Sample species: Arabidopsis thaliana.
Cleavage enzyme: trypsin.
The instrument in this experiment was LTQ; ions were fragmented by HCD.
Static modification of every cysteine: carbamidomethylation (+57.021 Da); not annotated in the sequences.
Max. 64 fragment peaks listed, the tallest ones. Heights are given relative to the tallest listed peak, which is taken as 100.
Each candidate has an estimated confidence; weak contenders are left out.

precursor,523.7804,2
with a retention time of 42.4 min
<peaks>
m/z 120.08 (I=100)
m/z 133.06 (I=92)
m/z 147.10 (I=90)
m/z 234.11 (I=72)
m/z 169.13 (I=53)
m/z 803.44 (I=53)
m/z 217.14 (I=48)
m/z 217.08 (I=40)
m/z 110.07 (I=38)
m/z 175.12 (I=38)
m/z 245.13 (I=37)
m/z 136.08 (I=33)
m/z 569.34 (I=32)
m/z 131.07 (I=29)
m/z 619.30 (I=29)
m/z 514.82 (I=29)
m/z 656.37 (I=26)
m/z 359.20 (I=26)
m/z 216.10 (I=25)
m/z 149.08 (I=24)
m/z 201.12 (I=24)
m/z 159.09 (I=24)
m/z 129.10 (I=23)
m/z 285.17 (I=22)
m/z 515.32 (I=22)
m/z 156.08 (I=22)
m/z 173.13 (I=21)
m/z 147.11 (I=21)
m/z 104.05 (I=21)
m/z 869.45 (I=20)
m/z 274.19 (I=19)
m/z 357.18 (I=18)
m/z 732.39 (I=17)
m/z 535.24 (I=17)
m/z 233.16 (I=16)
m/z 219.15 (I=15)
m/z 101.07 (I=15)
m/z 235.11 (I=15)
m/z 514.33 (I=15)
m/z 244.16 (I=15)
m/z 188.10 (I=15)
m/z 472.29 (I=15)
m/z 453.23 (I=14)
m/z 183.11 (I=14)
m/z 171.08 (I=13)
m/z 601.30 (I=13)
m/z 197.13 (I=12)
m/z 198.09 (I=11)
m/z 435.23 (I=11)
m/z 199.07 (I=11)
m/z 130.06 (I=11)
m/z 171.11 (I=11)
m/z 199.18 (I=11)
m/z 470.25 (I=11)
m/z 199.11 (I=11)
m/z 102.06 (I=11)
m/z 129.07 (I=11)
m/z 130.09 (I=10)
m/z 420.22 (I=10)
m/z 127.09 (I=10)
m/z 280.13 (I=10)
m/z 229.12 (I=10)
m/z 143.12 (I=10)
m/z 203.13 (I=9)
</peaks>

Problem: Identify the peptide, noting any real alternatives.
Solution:
- QEVLMLVTN, probability 0.99

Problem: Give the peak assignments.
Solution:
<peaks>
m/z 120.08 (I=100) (?)
m/z 133.06 (I=92) (y1+)
m/z 147.10 (I=90) (?)
m/z 234.11 (I=72) (y2+)
m/z 169.13 (I=53) (?)
m/z 803.44 (I=53) (?)
m/z 217.14 (I=48) (?)
m/z 217.08 (I=40) (y2-NH3+)
m/z 110.07 (I=38) (?)
m/z 175.12 (I=38) (?)
m/z 245.13 (I=37) (?)
m/z 136.08 (I=33) (?)
m/z 569.34 (I=32) (?)
m/z 131.07 (I=29) (?)
m/z 619.30 (I=29) (?)
m/z 514.82 (I=29) (?)
m/z 656.37 (I=26) (?)
m/z 359.20 (I=26) (?)
m/z 216.10 (I=25) (y2-H2O+)
m/z 149.08 (I=24) (?)
m/z 201.12 (I=24) (?)
m/z 159.09 (I=24) (?)
m/z 129.10 (I=23) (?)
m/z 285.17 (I=22) (?)
m/z 515.32 (I=22) (?)
m/z 156.08 (I=22) (?)
m/z 173.13 (I=21) (?)
m/z 147.11 (I=21) (?)
m/z 104.05 (I=21) (immonium M)
m/z 869.45 (I=20) (?)
m/z 274.19 (I=19) (?)
m/z 357.18 (I=18) (b3+)
m/z 732.39 (I=17) (?)
m/z 535.24 (I=17) (?)
m/z 233.16 (I=16) (?)
m/z 219.15 (I=15) (?)
m/z 101.07 (I=15) (a1+)
m/z 235.11 (I=15) (?)
m/z 514.33 (I=15) (?)
m/z 244.16 (I=15) (?)
m/z 188.10 (I=15) (?)
m/z 472.29 (I=15) (?)
m/z 453.23 (I=14) (b4-NH3+)
m/z 183.11 (I=14) (?)
m/z 171.08 (I=13) (?)
m/z 601.30 (I=13) (b5+)
m/z 197.13 (I=12) (?)
m/z 198.09 (I=11) (?)
m/z 435.23 (I=11) (?)
m/z 199.07 (I=11) (?)
m/z 130.06 (I=11) (?)
m/z 171.11 (I=11) (?)
m/z 199.18 (I=11) (?)
m/z 470.25 (I=11) (b4+)
m/z 199.11 (I=11) (?)
m/z 102.06 (I=11) (immonium E)
m/z 129.07 (I=11) (?)
m/z 130.09 (I=10) (?)
m/z 420.22 (I=10) (?)
m/z 127.09 (I=10) (?)
m/z 280.13 (I=10) (?)
m/z 229.12 (I=10) (?)
m/z 143.12 (I=10) (?)
m/z 203.13 (I=9) (?)
</peaks>

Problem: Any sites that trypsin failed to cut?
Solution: Zero.

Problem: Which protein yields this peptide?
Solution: AP-1 complex subunit gamma-1 (GAMMA-ADR, Q84K16), residues 100 to 108 (not unique: other genes encoding it, 10).